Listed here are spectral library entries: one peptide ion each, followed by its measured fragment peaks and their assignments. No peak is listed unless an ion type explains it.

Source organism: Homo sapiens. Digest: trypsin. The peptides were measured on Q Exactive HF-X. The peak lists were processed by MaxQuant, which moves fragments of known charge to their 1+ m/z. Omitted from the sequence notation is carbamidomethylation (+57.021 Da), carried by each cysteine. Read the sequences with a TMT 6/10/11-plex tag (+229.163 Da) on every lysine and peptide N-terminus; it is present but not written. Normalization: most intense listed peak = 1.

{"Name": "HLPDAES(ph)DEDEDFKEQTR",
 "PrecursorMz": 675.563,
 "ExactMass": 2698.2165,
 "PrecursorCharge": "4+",
 "peaks": [[101.071, 0.036, "Imm-Q"], [102.055, 0.125, "Imm-E"], [110.071, 0.085, "Imm-H"], [112.087, 0.054, "Imm-R-NH3"], [120.081, 0.045, "Imm-F"], [158.093, 0.034, "y1-NH3+"], [175.119, 0.200, "y1+"], [185.092, 0.083, "internal-PD-CO"], [213.087, 0.366, "internal-PD"], [230.170, 0.552, "whole tag"], [245.077, 0.045, "internal-DE"], [276.167, 0.038, "y2+"], [284.125, 0.110, "internal-PDA"], [339.235, 0.168, "a1+"], [367.230, 1.000, "b1+"], [404.225, 0.079, "y3+"], [452.319, 0.100, "a2+"], [480.314, 0.769, "b2+"], [533.268, 0.043, "y4+"], [692.393, 0.755, "b4+"], [763.431, 0.154, "b5+"], [890.526, 0.060, "y5+"], [1037.595, 0.407, "y6+"], [1076.523, 0.034, "b8-H3PO4+"], [1152.620, 0.164, "y7+"], [1263.655, 0.073, "y8-H2O+"], [1281.666, 0.304, "y8+"], [1396.692, 0.212, "y9+"], [1507.725, 0.136, "y10-H2O+"], [1525.735, 0.201, "y10+"], [1640.764, 0.070, "y11+"], [1709.784, 0.220, "y12-H3PO4+"], [1838.827, 0.136, "y13-H3PO4+"], [1909.863, 0.183, "y14-H3PO4+"], [2024.892, 0.153, "y15-H3PO4+"]]}
Assignment confidence: 99%